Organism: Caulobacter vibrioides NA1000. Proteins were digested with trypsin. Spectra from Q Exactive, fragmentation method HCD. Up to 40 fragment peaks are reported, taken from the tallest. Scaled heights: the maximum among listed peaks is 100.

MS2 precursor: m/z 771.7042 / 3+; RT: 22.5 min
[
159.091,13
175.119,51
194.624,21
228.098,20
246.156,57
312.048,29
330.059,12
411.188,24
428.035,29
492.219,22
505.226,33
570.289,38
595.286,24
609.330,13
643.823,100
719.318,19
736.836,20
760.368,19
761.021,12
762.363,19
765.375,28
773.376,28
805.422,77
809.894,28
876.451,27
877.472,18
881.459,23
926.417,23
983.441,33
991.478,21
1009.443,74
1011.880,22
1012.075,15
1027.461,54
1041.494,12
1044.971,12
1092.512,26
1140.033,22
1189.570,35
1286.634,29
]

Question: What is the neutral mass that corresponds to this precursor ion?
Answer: Multiplying (m/z − 1.00728) by 3 gives a neutral mass of 2312.091 Da.

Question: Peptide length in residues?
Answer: It contains 21 residues.

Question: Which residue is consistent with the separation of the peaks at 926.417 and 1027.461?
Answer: Observed difference: 101.044. Matching residue: threonine (T). Residue mass: 101.048.

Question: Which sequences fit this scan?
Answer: (ac)-SDPHRGAYTPPTDAPLSFDAR [99%]

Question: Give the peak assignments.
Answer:
175.119	y1
246.156	y2
411.188	internal PPTD
505.226	b9-H2O++
595.286	y5
643.823	y12++
719.318	b13++
805.422	y7
876.451	y8
926.417	b8
991.478	y9
1009.443	b9-H2O
1027.461	b9
1092.512	y10
1189.570	y11
1286.634	y12

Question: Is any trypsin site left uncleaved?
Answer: The chain stayed uncut after R5, which makes 1.

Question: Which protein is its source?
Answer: Cell division protein FtsN (ftsN, B8GX61), residues 2 to 22.

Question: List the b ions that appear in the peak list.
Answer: b8, b9 and b13.